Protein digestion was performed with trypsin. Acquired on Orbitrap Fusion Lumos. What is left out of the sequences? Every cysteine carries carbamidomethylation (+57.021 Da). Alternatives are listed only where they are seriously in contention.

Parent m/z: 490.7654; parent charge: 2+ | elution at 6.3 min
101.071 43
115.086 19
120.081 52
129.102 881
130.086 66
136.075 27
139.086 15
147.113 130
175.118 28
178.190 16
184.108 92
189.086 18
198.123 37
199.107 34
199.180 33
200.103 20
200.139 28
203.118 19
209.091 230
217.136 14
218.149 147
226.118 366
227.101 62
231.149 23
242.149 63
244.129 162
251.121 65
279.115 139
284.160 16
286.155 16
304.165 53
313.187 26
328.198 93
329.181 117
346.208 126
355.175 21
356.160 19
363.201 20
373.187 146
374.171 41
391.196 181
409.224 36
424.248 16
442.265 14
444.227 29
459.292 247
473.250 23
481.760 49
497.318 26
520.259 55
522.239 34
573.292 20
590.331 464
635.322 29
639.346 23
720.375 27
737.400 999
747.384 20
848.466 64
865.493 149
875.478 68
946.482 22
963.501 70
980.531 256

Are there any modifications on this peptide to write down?
No, nothing to report.

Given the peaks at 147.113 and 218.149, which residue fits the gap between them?
The peaks are 71.036 apart, matching alanine (A) with residue mass 71.037.

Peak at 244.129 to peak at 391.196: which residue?
Subtraction gives 147.067, which matches the residue mass of phenylalanine (F) (147.068).

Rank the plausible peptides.
DKFMLQAK
Probability correct: 0.99

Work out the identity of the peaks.
101.07: immonium Q, 120.08: immonium F, 129.10: y1-H2O, 130.09: y1-NH3, 147.11: y1, 200.10: int. QA, 200.14: y2-H2O, 218.15: y2, 226.12: b2-H2O, 227.10: b2-NH3, 242.15: int. LQ, 244.13: b2, 251.12: int. FM-CO, 279.12: int. FM, 313.19: int. LQA, 328.20: y3-H2O, 329.18: y3-NH3, 346.21: y3, 363.20: a3, 373.19: b3-H2O, 374.17: b3-NH3, 391.20: b3, 442.27: y4-NH3, 444.23: int. MLQA, 459.29: y4, 481.76: prec-H2O²⁺, 520.26: int. FMLQ, 522.24: b4, 590.33: y5, 635.32: b5, 720.38: y6-NH3, 737.40: y6, 848.47: y7-NH3, 865.49: y7

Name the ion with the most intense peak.
Ion y6 is the peak at m/z 737.400: the last 6 residues (FMLQAK), charge 1+.

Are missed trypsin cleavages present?
1 in total, after K2.